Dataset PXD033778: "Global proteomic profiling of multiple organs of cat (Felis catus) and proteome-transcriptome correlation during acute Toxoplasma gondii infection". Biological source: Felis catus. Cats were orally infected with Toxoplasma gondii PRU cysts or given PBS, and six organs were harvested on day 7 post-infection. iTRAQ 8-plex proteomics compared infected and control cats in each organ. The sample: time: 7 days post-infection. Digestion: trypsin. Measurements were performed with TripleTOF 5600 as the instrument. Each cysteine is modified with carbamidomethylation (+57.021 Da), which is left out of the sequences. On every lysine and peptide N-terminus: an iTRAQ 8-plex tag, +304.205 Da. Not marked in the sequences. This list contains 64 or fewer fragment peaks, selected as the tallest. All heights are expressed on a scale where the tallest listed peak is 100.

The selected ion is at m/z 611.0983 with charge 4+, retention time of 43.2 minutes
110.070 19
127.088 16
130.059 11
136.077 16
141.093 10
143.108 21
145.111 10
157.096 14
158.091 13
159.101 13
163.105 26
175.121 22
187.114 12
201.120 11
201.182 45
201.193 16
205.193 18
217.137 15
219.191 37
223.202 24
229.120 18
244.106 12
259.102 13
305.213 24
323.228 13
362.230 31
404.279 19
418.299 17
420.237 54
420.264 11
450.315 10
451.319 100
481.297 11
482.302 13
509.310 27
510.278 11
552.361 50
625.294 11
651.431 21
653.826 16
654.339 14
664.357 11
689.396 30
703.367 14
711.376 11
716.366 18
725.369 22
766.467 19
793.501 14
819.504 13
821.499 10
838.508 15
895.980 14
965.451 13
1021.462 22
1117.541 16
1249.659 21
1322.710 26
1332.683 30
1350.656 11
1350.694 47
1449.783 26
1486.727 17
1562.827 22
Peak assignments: 451.319 y1 +K | 552.361 y2 +T | 651.431 y3 +V | 766.467 y4 +D | 420.237 b1 +D | 1350.694 b9 | 725.369 b10²⁺ +V | 1562.827 b11 +I | 895.980 b13²⁺ +LD | 1332.683 b9-H2O | 716.366 b10-H2O²⁺ | 305.213 whole tag
Potential peptides:
  DQTSDRLETVILDVTK (prob. 0.99)
Modified residues: only the fixed ones; Elemental formula: C91[13C]14H181N27[15N]2O36; Calculated monoisotopic mass: 2440.3634 Da; Order taken from the database: Q2-T9